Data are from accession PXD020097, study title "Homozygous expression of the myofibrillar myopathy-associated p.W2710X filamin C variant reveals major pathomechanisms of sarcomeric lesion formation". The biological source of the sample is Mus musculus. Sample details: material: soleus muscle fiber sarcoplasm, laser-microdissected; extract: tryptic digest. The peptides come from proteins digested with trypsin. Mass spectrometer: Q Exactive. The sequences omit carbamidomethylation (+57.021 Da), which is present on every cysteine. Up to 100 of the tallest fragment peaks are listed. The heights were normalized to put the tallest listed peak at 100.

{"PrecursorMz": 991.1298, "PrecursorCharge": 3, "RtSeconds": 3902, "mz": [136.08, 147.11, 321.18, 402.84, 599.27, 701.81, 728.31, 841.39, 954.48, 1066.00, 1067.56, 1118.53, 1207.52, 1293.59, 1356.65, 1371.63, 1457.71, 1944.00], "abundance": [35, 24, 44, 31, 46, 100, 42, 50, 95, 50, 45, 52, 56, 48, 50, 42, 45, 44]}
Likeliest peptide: KTASAYDYGYSHGLTDSSLLLEDYSSK 0.90
PTMs: none; Chemical formula: C131H195N31O48; Calculated mass: 2970.3771 Da; Error: -3.2 ppm; Bonds covered: 11 of 26; Protein: Myomesin-1 (Myom1, Q62234); Residues: 96-122; Taxon: Mus musculus; Neutral mass: 2970.368 Da
Annotation: 147.11 (y1+), 321.18 (y3+), 599.27 (y5+), 728.31 (y6+), 841.39 (y7+), 954.48 (y8+), 1067.56 (y9+), 1356.65 (y12+), 1457.71 (y13+), 1371.63 (y25++), 1207.52 (b11+), 1066.00 (b20++), 136.08 (immonium Y)